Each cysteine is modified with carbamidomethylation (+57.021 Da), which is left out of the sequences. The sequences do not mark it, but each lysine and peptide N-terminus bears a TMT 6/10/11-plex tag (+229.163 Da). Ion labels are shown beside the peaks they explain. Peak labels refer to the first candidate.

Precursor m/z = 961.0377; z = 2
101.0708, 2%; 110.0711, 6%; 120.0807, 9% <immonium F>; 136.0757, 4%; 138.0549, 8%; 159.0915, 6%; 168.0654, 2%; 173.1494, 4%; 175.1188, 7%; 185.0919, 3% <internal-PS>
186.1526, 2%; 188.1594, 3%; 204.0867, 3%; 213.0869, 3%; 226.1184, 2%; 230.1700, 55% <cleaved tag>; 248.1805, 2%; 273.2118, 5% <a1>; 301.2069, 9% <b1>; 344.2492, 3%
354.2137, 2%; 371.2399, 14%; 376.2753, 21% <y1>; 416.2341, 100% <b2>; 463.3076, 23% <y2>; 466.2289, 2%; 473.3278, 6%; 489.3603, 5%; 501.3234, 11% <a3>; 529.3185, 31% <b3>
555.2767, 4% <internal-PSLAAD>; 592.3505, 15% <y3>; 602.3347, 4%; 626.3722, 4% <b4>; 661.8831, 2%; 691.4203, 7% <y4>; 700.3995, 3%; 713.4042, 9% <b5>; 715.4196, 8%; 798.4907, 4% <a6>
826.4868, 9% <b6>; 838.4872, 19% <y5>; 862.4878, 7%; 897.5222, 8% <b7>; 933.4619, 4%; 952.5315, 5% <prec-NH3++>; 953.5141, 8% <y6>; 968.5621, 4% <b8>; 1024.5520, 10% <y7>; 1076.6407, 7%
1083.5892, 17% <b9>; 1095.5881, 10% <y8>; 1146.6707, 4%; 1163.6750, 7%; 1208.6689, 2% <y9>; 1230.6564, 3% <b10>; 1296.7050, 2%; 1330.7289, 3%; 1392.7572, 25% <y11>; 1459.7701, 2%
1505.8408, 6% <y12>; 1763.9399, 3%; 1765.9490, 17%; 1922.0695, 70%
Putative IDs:
#1 ADLPSLAADFVESK | very strong
Mods: only the fixed ones
Chemical formula: C81[13C]8H143N17[15N]2O27
Matched intensity: 65%
Protein: Albumin (ALB, P02768)
Protein positions: 324-337
Taxon: Homo sapiens
Measured neutral mass: 1920.061 Da
Termini: one end was not made by the enzyme
Residues whose order the peaks leave open: none

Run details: Sample source (organism): Homo sapiens. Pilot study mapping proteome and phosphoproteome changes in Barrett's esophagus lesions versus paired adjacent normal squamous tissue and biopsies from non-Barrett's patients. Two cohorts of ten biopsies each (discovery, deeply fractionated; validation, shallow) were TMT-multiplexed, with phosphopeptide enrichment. The sample: material: esophageal biopsy; multiplexed: Barrett's esophagus, paired adjacent normal and non-Barrett's control biopsies. The proteins were cleaved with trypsin. Data were collected on Q Exactive HF-X. Fragments with a clear isotope pattern were recalculated as singly charged ions.